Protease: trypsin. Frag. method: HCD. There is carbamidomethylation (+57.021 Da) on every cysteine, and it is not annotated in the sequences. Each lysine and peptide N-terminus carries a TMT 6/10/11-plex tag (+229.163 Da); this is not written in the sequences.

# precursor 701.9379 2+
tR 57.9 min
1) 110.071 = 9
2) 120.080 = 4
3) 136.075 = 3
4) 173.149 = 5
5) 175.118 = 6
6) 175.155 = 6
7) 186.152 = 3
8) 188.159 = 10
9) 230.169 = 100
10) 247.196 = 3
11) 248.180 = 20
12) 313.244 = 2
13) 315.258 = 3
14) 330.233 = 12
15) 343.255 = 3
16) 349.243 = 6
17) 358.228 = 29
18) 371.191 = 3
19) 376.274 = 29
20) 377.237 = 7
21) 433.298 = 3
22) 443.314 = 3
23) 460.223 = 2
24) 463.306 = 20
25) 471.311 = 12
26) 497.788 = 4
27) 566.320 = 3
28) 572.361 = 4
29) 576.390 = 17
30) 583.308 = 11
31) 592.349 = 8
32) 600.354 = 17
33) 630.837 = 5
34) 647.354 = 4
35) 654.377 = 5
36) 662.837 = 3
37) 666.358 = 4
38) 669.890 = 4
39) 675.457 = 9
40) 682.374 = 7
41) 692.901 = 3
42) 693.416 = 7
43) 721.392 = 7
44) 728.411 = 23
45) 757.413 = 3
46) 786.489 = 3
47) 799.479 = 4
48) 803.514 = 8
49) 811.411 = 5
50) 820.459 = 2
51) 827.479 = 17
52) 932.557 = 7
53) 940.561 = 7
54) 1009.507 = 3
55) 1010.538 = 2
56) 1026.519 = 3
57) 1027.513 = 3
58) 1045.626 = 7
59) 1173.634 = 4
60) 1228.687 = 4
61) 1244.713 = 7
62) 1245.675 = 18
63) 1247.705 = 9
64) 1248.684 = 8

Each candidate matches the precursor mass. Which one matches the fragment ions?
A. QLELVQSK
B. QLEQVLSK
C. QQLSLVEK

Pick B, QLEQVLSK. Tally of matched b and y ions: 9 for A, 12 for B and 4 for C.

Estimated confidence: firm, 99%
Labelled peaks: 376.274 is y(1), 463.306 is y(2), 576.390 is y(3), 675.457 is y(4), 803.514 is y(5), 932.557 is y(6), 358.228 is b(1), 471.311 is b(2), 600.354 is b(3), 728.411 is b(4), 827.479 is b(5), 940.561 is b(6), 786.489 is y(5)-17, 330.233 is a(1), 443.314 is a(2), 572.361 is a(3), 799.479 is a(5), 693.416 is precursor-17(2+), 371.191 is internal LEQ, 230.169 is tag ion